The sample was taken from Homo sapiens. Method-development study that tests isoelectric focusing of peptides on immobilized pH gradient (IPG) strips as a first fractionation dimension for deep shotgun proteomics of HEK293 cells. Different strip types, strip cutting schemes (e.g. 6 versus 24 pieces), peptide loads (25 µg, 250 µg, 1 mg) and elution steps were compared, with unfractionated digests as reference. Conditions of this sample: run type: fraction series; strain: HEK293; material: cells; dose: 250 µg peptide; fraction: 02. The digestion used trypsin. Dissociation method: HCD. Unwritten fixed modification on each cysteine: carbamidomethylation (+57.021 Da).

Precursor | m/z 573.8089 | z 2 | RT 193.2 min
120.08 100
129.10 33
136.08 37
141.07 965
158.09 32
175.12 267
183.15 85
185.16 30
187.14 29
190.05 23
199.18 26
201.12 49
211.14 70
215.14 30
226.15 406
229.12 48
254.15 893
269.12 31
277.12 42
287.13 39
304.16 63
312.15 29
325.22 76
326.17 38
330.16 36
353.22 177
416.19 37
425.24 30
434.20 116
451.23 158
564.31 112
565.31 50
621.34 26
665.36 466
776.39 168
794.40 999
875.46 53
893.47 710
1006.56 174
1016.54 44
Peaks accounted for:
  175.12 y1 +R
  304.16 y2 +E
  451.23 y3 +F
  564.31 y4 +I
  665.36 y5 +T
  794.40 y6 +E
  893.47 y7 +V
  1006.56 y8 +L
  141.07 b1 +(+43.01)-P
  254.15 b2 +L
  353.22 b3 +V
  158.09 y1-NH3
  287.13 y2-NH3
  434.20 y3-NH3
  776.39 y6-H2O
  875.46 y7-H2O
  226.15 a2
  325.22 a3
  187.14 internal TI-CO
  201.12 internal VE-CO
  215.14 internal TI
  229.12 internal VE
  277.12 internal FE
  312.15 internal VET-H2O
  330.16 internal VET
  120.08 imm(F)
Interpretation: (+43.01)-PLVETIFER
How sure: 99%
Theoretical neutral mass: 1145.6081 Da
Share of listed intensity explained: 92%
Bonds covered: 8 of 8
Neutral mass: 1145.603 Da
Residues the ladder does not order: none